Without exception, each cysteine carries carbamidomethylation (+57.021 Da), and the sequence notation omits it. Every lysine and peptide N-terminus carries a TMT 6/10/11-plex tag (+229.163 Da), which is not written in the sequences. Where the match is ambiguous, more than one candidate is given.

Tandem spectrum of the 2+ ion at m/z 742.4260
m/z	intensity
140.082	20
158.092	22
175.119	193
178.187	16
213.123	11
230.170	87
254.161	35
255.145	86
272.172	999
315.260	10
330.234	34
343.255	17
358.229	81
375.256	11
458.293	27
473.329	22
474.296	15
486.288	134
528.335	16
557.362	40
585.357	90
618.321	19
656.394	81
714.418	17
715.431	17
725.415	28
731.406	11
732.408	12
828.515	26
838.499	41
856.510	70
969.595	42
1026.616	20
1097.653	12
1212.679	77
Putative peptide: QQVASLIGADPR 99%
Modifications: only the fixed ones
Error: +1.2 ppm
Intensity explained: 91%
Bond coverage: 10 of 11
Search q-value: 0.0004
From protein: Cysteine desulfurase (NFS1, Q9Y697)
Species: Homo sapiens
Observed mass: 1482.837 Da
Residues the ladder does not order: S5-L6
Assignments: 158.092: y1-NH3 | 175.119: y1 | 230.170: tag ion | 254.161: y2-H2O | 255.145: y2-NH3 | 272.172: y2 | 330.234: a1 | 358.229: b1 | 458.293: a2 | 486.288: b2 | 557.362: a3 | 585.357: b3 | 656.394: b4 | 725.415: b5-H2O | 828.515: a6 | 838.499: b6-H2O | 856.510: b6 | 969.595: b7 | 1026.616: b8 | 1097.653: b9 | 1212.679: b10

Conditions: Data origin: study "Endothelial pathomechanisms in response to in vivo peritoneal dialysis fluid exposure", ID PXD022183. Species sampled: Homo sapiens. Digestion of the proteins employed trypsin. How were the spectra acquired? On Q Exactive, using HCD.